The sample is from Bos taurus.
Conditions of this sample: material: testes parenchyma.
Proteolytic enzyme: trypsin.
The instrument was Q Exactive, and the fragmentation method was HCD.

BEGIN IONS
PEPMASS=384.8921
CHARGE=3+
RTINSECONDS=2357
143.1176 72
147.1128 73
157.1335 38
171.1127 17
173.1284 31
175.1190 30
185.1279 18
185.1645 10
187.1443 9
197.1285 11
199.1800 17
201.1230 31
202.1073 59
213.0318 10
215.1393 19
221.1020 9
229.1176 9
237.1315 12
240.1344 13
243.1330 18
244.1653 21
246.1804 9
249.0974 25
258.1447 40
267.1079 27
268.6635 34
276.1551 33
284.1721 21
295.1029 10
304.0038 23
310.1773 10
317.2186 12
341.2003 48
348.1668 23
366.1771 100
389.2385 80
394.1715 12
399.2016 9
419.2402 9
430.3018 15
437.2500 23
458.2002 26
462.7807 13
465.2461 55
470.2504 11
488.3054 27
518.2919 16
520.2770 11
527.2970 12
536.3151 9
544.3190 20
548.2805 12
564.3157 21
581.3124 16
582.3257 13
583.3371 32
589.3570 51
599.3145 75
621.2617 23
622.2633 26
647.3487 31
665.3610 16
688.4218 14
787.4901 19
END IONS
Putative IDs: {"VEHVVTVLEK": 0.99}
Formula: C52H89N13O16
Intensity explained: 48%
Bonds covered: 9 of 9
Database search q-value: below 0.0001
Measured neutral mass: 1151.654 Da
Labelled peaks:
147.1128 y1
201.1230 a2
215.1393 int. LE-CO
229.1176 b2
243.1330 int. LE
249.0974 int. EH-H2O
258.1447 y2-H2O
267.1079 int. EH
276.1551 y2
348.1668 b3-H2O
366.1771 b3
389.2385 y3
437.2500 a4
462.7807 y8 2+
465.2461 b4
488.3054 y4
518.2919 y9-H2O 2+
527.2970 y9 2+
536.3151 a5
564.3157 b5
589.3570 y5
647.3487 b6-H2O
665.3610 b6
688.4218 y6
787.4901 y7
Probably mixed in: ERGDYVLAVK, charge 3, m/z 383.88; its peaks: y2 246.1804, y3 317.2186, y4 430.3018, b4 458.2002, b5 621.2617